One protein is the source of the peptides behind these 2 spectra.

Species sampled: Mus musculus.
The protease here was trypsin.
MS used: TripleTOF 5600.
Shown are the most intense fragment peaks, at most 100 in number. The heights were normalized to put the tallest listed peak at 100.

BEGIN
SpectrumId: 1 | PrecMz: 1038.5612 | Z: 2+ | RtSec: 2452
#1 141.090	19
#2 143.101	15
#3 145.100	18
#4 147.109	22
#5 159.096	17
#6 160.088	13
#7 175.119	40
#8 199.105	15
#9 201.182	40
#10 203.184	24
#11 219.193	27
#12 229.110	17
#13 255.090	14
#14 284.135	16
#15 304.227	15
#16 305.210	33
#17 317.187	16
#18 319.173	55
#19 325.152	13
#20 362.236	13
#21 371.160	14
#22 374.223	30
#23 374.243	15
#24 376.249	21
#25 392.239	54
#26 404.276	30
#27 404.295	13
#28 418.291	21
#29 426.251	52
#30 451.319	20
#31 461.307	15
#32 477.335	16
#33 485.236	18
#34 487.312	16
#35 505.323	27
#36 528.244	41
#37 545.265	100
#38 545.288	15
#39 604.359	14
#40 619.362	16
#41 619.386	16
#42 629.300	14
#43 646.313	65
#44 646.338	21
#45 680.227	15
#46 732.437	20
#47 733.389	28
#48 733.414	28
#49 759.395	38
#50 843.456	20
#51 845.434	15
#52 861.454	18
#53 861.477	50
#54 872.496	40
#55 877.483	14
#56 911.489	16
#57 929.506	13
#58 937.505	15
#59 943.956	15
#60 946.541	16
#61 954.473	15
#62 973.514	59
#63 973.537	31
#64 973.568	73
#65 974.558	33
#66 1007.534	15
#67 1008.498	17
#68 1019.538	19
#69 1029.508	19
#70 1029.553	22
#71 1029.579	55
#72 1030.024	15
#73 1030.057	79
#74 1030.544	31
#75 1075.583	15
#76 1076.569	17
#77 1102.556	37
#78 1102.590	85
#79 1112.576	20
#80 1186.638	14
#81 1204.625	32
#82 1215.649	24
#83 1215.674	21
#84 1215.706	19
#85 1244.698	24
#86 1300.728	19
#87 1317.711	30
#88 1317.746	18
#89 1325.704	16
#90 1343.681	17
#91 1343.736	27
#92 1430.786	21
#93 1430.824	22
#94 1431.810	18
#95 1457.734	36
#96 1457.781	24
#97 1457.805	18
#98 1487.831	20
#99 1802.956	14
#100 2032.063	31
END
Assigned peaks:
y5+ 545.265
y10+ 1102.590
precursor-NH3++ 1030.057
y6+ 646.313
y3+ 319.173
b1+ 392.239
b5+ 861.477
y5-NH3+ 528.244
y1+ 175.119
y8+ 872.496
y7+ 759.395
b6+ 974.558
b8+ 1204.625
y9+ 973.537
b4+ 733.414
b2+ 505.323
y12+ 1343.736
y11+ 1215.649
y13+ 1457.781
precursor-H2O++ 1029.553
b10+ 1430.824
b5-H2O+ 843.456
b9-NH3+ 1300.728
int(NQIE) 485.236
b9+ 1317.746
b3+ 619.362
b2-H2O+ 487.312
a2+ 477.335
y12-H2O+ 1325.704
b8-H2O+ 1186.638
y6-NH3+ 629.300
Rank 1: (itraq8)-SLNNQIETLLTPEGSR
ID confidence: 0.99

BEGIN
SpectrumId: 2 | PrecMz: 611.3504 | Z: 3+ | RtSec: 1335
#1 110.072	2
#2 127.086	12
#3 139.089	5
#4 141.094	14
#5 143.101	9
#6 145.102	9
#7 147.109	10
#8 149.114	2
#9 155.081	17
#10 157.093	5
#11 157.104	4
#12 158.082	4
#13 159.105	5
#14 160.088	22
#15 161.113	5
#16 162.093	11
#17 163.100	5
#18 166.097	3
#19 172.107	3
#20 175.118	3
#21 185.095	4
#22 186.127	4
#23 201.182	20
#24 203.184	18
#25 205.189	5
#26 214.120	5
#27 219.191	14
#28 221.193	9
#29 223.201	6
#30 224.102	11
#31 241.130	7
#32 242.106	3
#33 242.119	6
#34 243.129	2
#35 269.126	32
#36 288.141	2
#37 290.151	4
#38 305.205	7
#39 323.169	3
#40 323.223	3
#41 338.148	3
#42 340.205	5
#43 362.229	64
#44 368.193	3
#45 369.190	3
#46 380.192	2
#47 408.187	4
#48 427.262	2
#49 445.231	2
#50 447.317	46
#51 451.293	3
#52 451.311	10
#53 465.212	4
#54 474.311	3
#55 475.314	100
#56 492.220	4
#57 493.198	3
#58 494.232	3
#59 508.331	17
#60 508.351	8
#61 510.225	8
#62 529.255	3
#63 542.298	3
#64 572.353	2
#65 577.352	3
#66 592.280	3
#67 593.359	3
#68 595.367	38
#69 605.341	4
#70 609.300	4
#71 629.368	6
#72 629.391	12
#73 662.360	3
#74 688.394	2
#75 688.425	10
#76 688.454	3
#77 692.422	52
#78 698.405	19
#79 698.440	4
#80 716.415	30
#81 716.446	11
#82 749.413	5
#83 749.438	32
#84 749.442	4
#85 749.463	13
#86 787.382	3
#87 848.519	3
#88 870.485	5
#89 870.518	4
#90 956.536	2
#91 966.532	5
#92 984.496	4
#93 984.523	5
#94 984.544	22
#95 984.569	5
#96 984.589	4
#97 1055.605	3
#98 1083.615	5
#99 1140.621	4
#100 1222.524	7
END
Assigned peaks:
b2+ 475.314
b1+ 362.229
y4+ 692.422
a2+ 447.317
y3+ 595.367
b5+ 716.415
b8+ 984.544
b5-H2O+ 698.405
y2+ 508.331
int(PG) 155.081
int(PG-CO) 127.086
b4+ 629.391
a5+ 688.425
y1+ 451.311
int(PGSPGN) 510.225
b9+ 1083.615
b8-H2O+ 966.532
b7+ 870.485
precursor-H2O+++ 605.341
b10+ 1140.621
y5+ 749.442
y6+ 848.519
y3-H2O+ 577.352
a9+ 1055.605
a8+ 956.536
Rank 1: (itraq8)-GLPGSPGNVGPSGK(itraq8)
ID confidence: 0.99

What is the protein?
Collagen alpha-2(I) chain (Col1a2, Q01149).

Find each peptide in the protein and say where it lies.
GLPGSPGNVGPSGK (457-470), SLNNQIETLLTPEGSR (1147-1162).

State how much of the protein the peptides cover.
They cover 2% of the protein, 30 of its 1372 residues.